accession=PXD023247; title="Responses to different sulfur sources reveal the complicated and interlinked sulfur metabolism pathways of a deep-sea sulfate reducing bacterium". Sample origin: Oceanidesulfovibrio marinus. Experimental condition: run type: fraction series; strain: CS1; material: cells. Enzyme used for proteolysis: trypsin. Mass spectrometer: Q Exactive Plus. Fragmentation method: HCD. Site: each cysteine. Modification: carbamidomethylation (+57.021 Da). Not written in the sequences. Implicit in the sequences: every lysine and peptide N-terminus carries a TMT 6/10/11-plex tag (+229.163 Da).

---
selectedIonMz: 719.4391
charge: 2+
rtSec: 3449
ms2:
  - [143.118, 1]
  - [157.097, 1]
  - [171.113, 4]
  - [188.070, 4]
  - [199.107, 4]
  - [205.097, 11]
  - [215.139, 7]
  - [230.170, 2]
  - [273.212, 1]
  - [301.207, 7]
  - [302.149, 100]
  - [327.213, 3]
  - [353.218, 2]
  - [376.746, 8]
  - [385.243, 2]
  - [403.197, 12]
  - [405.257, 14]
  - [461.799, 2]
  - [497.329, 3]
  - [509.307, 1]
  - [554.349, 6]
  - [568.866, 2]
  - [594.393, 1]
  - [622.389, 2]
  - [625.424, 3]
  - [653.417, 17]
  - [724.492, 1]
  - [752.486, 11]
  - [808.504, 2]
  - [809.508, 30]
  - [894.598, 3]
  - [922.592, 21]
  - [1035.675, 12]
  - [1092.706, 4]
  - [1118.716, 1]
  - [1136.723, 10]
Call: APVGVVGIITPW
Confidence: very high
Calculated mass: 1436.8594 Da
Bonds covered: 10 of 11
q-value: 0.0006
Precursor neutral mass: 1436.864 Da
Peptide ends: one end was not made by the enzyme
Stretches of unproven order: P2-V3
Peak labels:
ion	m/z
y1	205.097
y2	302.149
y3	403.197
b1	301.207
b3	497.329
b4	554.349
b5	653.417
b6	752.486
b7	809.508
b8	922.592
b9	1035.675
b10	1136.723
b10-H2O	1118.716
a1	273.212
a5	625.424
a6	724.492
a8	894.598
internal-GI-CO	143.118
internal-VG	157.097
internal-GI	171.113
internal-TP	199.107
internal-IT	215.139
internal-PVGV	353.218
internal-GIIT	385.243
internal-PVGVVG	509.307
tag ion	230.170